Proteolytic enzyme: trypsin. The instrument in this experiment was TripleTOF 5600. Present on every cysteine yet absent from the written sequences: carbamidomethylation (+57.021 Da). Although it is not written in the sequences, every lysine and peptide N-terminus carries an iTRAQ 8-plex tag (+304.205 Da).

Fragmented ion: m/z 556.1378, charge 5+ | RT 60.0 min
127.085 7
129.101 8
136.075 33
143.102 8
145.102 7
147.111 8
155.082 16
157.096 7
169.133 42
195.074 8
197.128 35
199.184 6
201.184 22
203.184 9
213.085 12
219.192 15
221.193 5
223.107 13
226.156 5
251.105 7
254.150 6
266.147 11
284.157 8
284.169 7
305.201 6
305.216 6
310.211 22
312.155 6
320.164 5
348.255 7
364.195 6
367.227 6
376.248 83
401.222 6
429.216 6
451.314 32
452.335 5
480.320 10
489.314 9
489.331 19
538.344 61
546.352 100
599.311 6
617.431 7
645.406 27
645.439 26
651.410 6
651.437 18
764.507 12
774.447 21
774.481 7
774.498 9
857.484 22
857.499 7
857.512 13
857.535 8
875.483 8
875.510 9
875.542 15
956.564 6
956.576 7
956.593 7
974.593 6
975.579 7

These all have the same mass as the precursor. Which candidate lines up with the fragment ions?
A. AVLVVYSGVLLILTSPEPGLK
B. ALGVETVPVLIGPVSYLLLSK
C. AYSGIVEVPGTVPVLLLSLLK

ALGVETVPVLIGPVSYLLLSK, candidate B.

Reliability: very high
Matched peaks:
b3: 546.352
b1: 376.248
y2: 538.344
VP-CO internal: 169.133
VP internal: 197.128
imm(Y): 136.075
y1: 451.314
b4: 645.439
PVL internal: 310.211
b2: 489.331
y3: 651.437
GP internal: 155.082
SY-CO internal: 223.107
y4: 764.507
PVS-H2O internal: 266.147
PVLIG internal: 480.320
b6: 875.510
PVS internal: 284.157
GV-CO internal: 129.101
b7-H2O: 956.576
a1: 348.255
b6-H2O: 857.499
b5: 774.481
GP-CO internal: 127.085
SY internal: 251.105
a4: 617.431
GV internal: 157.096
b7: 974.593
cleaved tag: 305.216
GPV internal: 254.150
IGPV internal: 367.227
y1(2+): 226.156